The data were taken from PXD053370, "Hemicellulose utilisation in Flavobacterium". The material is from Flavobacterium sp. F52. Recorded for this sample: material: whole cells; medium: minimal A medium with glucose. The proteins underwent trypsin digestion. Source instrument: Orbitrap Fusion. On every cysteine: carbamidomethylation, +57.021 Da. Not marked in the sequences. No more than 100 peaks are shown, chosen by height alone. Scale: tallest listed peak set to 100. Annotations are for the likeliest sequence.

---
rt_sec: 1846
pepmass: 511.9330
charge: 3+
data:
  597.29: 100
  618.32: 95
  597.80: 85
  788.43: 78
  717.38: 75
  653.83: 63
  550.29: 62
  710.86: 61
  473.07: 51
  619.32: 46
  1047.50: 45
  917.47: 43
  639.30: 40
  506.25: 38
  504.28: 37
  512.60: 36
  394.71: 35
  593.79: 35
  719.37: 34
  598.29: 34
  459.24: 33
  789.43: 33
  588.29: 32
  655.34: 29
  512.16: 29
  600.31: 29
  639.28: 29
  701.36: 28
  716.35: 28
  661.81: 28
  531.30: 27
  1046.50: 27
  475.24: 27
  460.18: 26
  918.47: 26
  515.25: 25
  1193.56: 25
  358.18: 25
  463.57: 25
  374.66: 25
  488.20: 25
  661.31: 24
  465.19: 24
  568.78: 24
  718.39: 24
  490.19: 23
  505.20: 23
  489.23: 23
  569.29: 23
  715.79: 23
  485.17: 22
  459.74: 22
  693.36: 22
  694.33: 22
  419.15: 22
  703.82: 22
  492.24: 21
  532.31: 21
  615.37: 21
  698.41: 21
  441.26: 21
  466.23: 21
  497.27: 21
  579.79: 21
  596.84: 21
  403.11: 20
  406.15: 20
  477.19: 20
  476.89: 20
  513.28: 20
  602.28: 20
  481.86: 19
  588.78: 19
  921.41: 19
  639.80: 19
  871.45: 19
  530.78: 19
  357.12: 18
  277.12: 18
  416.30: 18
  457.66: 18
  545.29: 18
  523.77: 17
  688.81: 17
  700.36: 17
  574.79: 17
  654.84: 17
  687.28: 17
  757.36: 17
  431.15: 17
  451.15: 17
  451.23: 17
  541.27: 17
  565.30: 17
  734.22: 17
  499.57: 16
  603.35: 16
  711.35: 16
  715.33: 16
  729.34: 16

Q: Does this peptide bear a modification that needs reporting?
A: Yes. Modification entry: deamidation on N11.

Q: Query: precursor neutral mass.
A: Subtract 1.00728 from the m/z and multiply the result by 3: 1532.777 Da.

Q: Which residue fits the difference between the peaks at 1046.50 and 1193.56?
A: The separation is 147.06, consistent with phenylalanine (F) at residue mass 147.07.

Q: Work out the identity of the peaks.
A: 504.28: y4, 618.32: y5 +N, 717.38: y6 +V, 788.43: y7 +A, 394.71: y7++, 917.47: y8 +E, 459.24: y8++, 1046.50: y9 +E, 523.77: y9++, 1193.56: y10 +F, 597.29: y10++, 653.83: y11++ +I, 710.86: y12++ +N, 694.33: b12++, 700.36: y6-NH3, 515.25: y9-NH3++, 588.29: y10-H2O++, 600.31: b5-NH3, 729.34: b6-NH3, 506.25: p-NH3+++, 459.74: y8++ iso1, 588.78: y10-H2O++ iso1, 597.80: y10++ iso1, 598.29: y10++ iso2, 619.32: y5 iso1, 711.35: y12++ iso1, 718.39: y6 iso1, 789.43: y7 iso1, 918.47: y8 iso1

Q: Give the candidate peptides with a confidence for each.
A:
1) INIFEEAVNNN[Deamidated]KK, fairly high
2) INIFEEAVNN[Deamidated]NKK, very low
These differ only in where the modification sits.

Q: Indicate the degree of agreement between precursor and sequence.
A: The computed m/z is 511.9351; the error is therefore -4.1 ppm.

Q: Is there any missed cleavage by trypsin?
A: Number missed: 1, directly after K12.

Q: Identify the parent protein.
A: Thioredoxin peroxidase (NU08_4168, A0A444VSZ9, Flavobacterium anhuiense), residues 25 to 37; number of other genes with the same peptide: 1.